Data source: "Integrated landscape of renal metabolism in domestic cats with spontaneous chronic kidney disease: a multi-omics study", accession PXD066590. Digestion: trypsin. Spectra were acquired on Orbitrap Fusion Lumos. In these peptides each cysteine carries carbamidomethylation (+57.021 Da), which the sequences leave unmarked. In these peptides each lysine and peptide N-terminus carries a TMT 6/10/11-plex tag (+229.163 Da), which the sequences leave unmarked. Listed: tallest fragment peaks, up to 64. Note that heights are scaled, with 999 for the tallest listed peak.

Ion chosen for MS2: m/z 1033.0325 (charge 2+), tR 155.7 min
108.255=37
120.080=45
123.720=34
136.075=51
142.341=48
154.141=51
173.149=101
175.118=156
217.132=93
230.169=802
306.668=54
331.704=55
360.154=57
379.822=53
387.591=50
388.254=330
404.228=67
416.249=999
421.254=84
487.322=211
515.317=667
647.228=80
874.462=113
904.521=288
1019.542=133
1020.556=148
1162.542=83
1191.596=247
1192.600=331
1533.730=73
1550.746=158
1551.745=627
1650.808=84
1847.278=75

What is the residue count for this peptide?
15 residues in total.

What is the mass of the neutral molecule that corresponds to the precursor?
Applying (m/z − 1.00728) × 2 yields 2064.050 Da.

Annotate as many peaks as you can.
  175.118 y1
  421.254 y3
  904.521 y7
  1019.542 y8
  1191.596 y10
  1550.746 y13
  416.249 b1
  515.317 b2
  874.462 b5
  404.228 y3-NH3
  388.254 a1
  487.322 a2
  360.154 PFD internal
  647.228 PFDGDD internal
  120.080 Imm-F
  230.169 cleaved tag
  1192.600 y10 isotope

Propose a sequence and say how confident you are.
WVPFDGDDIQLEFVR - 99%